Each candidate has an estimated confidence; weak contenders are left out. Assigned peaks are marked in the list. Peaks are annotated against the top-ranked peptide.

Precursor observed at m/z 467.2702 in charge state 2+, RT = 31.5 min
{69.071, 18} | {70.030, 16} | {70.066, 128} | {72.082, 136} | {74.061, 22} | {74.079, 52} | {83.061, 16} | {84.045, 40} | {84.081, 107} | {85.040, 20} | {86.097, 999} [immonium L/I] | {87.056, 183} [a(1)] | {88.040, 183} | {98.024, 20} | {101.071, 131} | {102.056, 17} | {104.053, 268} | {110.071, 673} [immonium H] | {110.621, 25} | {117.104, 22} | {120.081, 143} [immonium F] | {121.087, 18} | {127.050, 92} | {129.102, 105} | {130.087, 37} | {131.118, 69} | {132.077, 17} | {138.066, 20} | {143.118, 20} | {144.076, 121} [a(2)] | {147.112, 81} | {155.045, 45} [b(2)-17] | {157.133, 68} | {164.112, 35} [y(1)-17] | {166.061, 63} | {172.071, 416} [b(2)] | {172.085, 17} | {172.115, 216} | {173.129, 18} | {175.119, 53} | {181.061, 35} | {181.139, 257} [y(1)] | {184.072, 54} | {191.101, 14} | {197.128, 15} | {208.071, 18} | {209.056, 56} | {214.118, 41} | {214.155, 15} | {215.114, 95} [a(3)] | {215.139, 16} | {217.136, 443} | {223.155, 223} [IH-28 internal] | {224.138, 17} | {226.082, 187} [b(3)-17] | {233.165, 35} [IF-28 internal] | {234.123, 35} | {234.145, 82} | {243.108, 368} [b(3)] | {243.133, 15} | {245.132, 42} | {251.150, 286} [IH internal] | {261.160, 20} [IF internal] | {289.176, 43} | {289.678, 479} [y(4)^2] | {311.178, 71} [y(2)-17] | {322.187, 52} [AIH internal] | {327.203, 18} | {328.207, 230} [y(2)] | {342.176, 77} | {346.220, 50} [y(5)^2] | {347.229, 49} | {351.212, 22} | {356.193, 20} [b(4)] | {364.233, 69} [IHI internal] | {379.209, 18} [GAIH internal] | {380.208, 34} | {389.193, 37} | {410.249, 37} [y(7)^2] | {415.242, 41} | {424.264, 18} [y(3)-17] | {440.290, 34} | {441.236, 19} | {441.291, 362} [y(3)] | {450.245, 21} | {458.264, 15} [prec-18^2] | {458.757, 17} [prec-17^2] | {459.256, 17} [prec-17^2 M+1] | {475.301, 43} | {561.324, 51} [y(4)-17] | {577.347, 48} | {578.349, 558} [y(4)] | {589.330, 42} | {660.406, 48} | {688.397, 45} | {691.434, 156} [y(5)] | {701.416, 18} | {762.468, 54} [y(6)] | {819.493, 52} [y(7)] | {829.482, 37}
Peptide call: NGAIHIFR[+6.0201] (confident)
PTMs: a heavy SILAC label on R8 | Molecular formula: C36[13C]6H66N14O10 | Calculated monoisotopic mass: 932.5288 Da | Matched intensity: 63% | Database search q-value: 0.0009 | Protein: Periostin (POSTN, Q15063) | Location: 482-489 | Protein's organism: Homo sapiens | Measured neutral mass: 932.526 Da | Residues the ladder does not order: none

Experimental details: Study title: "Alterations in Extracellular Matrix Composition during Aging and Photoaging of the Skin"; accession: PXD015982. The sample was sourced from Homo sapiens. The sample: material: skin, forearm (sun-exposed). Cleavage enzyme: trypsin. These spectra were measured on LTQ Orbitrap Velos.